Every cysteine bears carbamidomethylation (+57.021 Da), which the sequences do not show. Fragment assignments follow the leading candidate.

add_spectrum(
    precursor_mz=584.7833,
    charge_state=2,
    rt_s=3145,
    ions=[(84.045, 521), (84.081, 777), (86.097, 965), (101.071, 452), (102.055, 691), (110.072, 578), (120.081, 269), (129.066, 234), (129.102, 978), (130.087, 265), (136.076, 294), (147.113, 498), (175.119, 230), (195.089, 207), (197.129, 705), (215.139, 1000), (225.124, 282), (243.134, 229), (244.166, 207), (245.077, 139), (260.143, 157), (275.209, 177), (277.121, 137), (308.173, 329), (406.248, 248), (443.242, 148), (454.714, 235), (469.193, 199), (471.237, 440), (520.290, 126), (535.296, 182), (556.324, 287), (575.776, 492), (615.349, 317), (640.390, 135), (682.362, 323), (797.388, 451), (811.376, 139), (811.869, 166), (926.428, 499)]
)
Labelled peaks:
Imm-E-H2O 84.045
Imm-K-NH3 84.081
Imm-L/I 86.097
a1 102.055
Imm-F 120.081
y1-H2O 129.102
y1-NH3 130.087
y1 147.113
a2 215.139
b2-H2O 225.124
b2 243.134
int(ED) 245.077
int(MK) 260.143
y2 275.209
int(FE) 277.121
y3 406.248
y7-H2O++ 454.714
b4-H2O 469.193
y4 535.296
prec-H2O++ 575.776
y5 682.362
y6 797.388
y7 926.428
Ranked matches:
* ELEDFEMKK (firm)
Modified residues: none
Formula: C51H81N11O18S
Calculated monoisotopic mass: 1167.5482 Da
Precursor mass error: +3.3 ppm
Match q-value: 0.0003
Protein: ATP-binding cassette sub-family F member 2 (ABCF2, Q9UG63)
Residues: 59-67
Observed mass: 1167.552 Da
Stretches of unproven order: E1-L2

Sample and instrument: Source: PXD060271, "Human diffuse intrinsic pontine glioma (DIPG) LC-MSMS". The sample originates from Homo sapiens. The sample: material: cells; extract: anti-Flag immunoprecipitation. Enzymatic digestion was performed using trypsin. MS instrument: Q Exactive HF | fragmentation: HCD.